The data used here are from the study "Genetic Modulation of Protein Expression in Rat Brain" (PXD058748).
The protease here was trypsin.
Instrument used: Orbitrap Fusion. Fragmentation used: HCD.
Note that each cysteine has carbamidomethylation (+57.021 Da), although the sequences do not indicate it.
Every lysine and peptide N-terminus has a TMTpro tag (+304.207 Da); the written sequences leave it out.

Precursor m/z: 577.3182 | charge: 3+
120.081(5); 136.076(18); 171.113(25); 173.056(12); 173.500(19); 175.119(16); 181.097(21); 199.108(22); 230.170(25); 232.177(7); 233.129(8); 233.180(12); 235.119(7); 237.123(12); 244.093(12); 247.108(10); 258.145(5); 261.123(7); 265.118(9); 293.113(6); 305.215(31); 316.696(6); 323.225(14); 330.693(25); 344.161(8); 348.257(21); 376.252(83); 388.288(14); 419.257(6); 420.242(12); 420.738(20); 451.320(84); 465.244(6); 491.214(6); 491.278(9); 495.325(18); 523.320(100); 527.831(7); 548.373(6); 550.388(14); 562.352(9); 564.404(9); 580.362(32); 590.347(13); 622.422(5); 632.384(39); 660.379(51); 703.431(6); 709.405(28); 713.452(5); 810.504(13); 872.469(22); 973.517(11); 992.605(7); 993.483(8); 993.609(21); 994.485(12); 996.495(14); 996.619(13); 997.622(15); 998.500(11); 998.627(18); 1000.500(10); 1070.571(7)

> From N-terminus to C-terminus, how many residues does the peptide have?
The peptide has 9 residues.

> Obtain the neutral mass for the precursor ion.
Subtract 1.00728 from the m/z and multiply the result by 3: 1728.933 Da.

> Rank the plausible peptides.
AFHPTYEEK
Est. probability: 99%
Also possible: nothing close

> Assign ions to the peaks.
| m/z | ion |
|---|---|
| 451.320 | y1 |
| 580.362 | y2 |
| 709.405 | y3 |
| 872.469 | y4 |
| 973.517 | y5 |
| 1070.571 | y6 |
| 376.252 | b1 |
| 523.320 | b2 |
| 660.379 | b3 |
| 330.693 | b3++ |
| 562.352 | y2-H2O |
| 420.738 | b5-H2O++ |
| 348.257 | a1 |
| 495.325 | a2 |
| 632.384 | a3 |
| 171.113 | internal PT-CO |
| 181.097 | internal PT-H2O |
| 199.108 | internal PT |
| 235.119 | internal HP |
| 237.123 | internal TY-CO |
| 247.108 | internal TY-H2O |
| 265.118 | internal TY |
| 293.113 | internal YE |
| 491.214 | internal PTYE |
| 120.081 | immonium F |
| 136.076 | immonium Y |
| 305.215 | intact tag |

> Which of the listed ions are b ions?
b1, b2 and b3.